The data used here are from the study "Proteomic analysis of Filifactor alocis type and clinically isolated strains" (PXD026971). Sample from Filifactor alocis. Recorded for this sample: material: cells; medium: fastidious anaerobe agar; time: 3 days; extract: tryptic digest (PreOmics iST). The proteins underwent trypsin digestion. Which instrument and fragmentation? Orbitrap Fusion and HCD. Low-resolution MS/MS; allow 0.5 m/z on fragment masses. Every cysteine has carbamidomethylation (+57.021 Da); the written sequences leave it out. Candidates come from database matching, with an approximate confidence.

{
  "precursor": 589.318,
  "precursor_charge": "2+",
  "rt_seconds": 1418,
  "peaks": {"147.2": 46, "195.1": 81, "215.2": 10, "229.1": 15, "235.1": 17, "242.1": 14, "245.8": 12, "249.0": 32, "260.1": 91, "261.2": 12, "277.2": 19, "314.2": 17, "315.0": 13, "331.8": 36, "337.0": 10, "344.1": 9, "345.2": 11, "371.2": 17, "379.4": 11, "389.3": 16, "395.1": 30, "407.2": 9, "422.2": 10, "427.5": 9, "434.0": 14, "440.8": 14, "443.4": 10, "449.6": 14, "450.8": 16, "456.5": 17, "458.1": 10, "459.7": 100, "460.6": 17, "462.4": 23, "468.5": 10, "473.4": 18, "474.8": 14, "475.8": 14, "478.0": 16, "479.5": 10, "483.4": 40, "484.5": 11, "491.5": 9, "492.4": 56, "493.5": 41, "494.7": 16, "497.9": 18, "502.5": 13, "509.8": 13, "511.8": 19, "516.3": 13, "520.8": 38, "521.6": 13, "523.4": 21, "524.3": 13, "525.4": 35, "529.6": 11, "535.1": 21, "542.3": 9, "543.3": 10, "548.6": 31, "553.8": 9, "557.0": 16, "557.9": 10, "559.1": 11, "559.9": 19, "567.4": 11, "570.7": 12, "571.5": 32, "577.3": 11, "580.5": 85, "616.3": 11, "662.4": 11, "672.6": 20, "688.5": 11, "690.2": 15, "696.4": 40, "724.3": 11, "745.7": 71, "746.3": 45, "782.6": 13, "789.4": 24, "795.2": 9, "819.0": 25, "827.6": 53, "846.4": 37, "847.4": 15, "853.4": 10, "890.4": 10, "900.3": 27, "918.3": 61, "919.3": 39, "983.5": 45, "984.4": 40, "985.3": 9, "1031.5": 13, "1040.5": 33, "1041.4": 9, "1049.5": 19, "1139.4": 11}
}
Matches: {"HGHTGSIVELK": "99%"}
Modifications: none; Molecular formula: C51H84N16O16; Calculated monoisotopic mass: 1176.6251 Da; Share of listed intensity explained: 43%; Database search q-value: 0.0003; Observed mass: 1176.621 Da
What each peak is: 459.7 -> b9^2, 260.1 -> y2, 580.5 -> prec-H2O^2, 195.1 -> b2, 745.7 -> y7, 918.3 -> b9, 492.4 -> y9^2, 147.2 -> y1, 983.5 -> y9, 919.3 -> b9+i, 520.8 -> y10^2, 846.4 -> y8, 1040.5 -> y10, 900.3 -> b9-H2O, 789.4 -> b8, 314.2 -> b3-H2O, 371.2 -> y3-H2O, 389.3 -> y3, 847.4 -> y8+i, 690.2 -> b7, 242.1 -> y2-H2O, 1031.5 -> b10, 688.5 -> y6, 577.3 -> b6, 1041.4 -> y10+i